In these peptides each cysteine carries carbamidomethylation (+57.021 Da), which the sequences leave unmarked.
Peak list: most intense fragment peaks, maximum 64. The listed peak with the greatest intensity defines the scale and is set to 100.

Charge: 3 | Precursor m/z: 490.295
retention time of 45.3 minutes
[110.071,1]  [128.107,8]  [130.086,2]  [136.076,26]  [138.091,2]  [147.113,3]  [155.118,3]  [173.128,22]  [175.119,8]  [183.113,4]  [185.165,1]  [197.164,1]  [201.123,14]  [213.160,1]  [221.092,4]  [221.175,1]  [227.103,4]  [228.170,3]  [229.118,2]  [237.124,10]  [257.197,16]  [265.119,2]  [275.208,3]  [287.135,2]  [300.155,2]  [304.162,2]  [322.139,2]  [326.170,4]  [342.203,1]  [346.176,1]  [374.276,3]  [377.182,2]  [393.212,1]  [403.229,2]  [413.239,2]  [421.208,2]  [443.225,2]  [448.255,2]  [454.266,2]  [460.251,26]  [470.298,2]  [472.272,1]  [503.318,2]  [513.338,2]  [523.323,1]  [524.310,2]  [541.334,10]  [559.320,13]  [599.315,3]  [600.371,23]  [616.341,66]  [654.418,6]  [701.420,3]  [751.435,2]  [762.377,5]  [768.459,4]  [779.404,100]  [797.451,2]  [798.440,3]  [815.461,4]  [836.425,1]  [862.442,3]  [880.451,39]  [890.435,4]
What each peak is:
130.086 → y1-NH3
147.113 → y1
257.197 → y2-H2O
275.208 → y2
374.276 → y3
470.298 → b4
503.318 → y4
513.338 → a5
523.323 → b5-H2O
524.310 → b5-NH3
541.334 → b5
600.371 → y5
654.418 → b6
701.420 → y6
751.435 → b7-NH3
768.459 → b7
797.451 → y7-H2O
798.440 → y7-NH3
815.461 → y7
ID: KLVEALNTPEVKK [99%]
Modified residues: none
Formula: C66H117N17O20
Theoretical neutral mass: 1467.8661 Da
Explained intensity: 19%
Backbone bonds with an ion: 9 of 12
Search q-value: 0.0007

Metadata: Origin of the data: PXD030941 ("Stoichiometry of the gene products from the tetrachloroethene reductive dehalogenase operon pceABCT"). Cell-free extracts and soluble and membrane fractions from cultures grown on H2 with tetrachloroethene were analysed by discovery shotgun proteomics. These runs guided peptide selection for a targeted, heavy-peptide quantification. The protease here was trypsin. Instrument of acquisition: Orbitrap Exploris 480.